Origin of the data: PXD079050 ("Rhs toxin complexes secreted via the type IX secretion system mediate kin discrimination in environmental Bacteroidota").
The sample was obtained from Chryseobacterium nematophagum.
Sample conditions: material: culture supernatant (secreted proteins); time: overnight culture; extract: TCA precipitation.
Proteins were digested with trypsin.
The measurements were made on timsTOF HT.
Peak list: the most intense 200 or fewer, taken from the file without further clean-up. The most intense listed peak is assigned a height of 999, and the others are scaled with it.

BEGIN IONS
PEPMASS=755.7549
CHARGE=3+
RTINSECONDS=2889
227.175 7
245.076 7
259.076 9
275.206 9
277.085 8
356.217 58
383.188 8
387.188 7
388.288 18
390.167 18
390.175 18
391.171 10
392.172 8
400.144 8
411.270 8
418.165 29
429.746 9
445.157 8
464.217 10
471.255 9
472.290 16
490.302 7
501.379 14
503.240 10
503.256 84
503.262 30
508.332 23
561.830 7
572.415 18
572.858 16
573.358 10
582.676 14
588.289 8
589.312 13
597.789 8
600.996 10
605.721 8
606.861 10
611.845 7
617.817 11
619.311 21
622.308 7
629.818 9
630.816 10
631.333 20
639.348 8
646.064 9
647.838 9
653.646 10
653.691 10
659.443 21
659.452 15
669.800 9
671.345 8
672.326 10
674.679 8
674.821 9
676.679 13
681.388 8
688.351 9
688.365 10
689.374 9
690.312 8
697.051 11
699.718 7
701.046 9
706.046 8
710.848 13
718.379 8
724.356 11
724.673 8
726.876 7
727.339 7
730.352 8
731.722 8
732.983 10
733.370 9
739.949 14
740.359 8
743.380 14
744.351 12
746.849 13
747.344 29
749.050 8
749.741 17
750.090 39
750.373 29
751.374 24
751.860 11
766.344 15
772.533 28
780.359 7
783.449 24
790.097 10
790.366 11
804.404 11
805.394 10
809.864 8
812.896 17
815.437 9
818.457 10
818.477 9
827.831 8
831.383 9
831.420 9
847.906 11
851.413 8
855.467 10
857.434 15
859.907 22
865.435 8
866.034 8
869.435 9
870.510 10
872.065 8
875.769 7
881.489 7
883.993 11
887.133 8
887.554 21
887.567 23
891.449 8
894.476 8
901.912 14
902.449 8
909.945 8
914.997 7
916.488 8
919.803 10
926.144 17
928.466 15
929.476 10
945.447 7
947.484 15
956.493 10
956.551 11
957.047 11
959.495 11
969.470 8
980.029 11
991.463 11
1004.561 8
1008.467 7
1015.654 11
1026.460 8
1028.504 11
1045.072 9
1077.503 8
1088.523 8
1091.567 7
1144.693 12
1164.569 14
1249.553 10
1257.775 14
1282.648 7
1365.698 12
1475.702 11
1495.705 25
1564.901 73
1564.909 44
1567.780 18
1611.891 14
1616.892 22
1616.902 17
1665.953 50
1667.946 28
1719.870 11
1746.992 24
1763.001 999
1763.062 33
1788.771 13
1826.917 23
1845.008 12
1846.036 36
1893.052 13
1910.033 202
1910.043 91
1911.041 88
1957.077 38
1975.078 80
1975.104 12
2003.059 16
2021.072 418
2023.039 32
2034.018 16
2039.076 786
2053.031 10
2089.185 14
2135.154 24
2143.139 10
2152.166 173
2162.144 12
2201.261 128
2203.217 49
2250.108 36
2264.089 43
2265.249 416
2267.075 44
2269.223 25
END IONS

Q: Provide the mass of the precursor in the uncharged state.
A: In daltons, 2264.243, from (m/z − 1.00728) × 3.

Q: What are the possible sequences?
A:
  IIEM[+15.9949]PTSGYIEKDLSAILKK, probability 99%

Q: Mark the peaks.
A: 1763.001 is y16; 2039.076 is y18; 2021.072 is y18-H2O; 2265.249 is parent; 1910.033 is y17; 2152.166 is y19; 1911.041 is y17 iso1; 503.256 is b4; 1975.078 is y18-CH4SO; 1564.901 is y14; 356.217 is b3; 1665.953 is y15; 750.090 is parent-NH3+++; 1846.036 is y17-CH4SO; 772.533 is y7; 2135.154 is y19-NH3; 508.332 is y9++; 659.443 is y6; 619.311 is internal-PTSGYI; 887.554 is y8; 572.415 is y5; 388.288 is y3; 749.741 is parent-H2O+++; 572.858 is y10++; 1257.775 is y11; 501.379 is y4; 1144.693 is y10; 1475.702 is b13-H2O; 1015.654 is y9; 573.358 is y10++ iso1; 275.206 is y2; 259.076 is internal-EM[+15.9949]-H2O; 277.085 is internal-EM[+15.9949]; 387.188 is internal-DLSA; 1008.467 is b9; 227.175 is b2

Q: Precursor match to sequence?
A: The m/z should be 755.7519 in theory, so the error is +4.0 ppm.